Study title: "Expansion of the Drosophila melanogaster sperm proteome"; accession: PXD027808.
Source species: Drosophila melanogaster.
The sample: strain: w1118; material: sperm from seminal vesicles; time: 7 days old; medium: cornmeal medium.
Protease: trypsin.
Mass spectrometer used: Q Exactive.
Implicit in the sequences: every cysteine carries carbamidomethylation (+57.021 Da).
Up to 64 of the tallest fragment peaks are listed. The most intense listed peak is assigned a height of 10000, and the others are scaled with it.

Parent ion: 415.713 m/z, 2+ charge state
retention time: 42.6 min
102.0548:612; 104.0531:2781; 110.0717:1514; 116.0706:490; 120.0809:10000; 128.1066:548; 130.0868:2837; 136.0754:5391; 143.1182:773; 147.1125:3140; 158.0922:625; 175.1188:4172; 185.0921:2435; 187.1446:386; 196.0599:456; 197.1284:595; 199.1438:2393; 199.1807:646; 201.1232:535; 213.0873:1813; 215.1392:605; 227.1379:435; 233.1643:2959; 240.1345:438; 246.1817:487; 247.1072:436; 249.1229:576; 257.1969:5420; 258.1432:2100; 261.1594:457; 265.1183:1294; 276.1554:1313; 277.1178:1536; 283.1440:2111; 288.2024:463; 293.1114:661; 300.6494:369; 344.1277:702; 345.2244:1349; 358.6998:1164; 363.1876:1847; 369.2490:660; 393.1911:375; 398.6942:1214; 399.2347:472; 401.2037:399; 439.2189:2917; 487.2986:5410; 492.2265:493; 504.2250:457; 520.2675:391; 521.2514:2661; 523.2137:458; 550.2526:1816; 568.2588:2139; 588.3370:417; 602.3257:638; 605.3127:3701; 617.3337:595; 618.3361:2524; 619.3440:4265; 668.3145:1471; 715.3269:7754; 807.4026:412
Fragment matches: 175.1188 (y1 +R); 288.2024 (y2 +L); 345.2244 (y3 +G); 487.2986 (y5 +AA); 618.3361 (y6 +M); 213.0873 (b2 +DP); 344.1277 (b3 +M); 158.0922 (y1-17); 399.2347 (y4-17); 185.0921 (a2); 104.0531 (M immonium)
Ranking:
#1 DPMAAGLR	high
Mods: none; Intensity explained: 21%; Bond coverage: 5 of 7; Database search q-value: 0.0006; From protein: Uncharacterized protein (CG2164, Q8IMJ2); Location: 711-718; Organism: Drosophila melanogaster; Order not fixed by the main ion series: D1-P2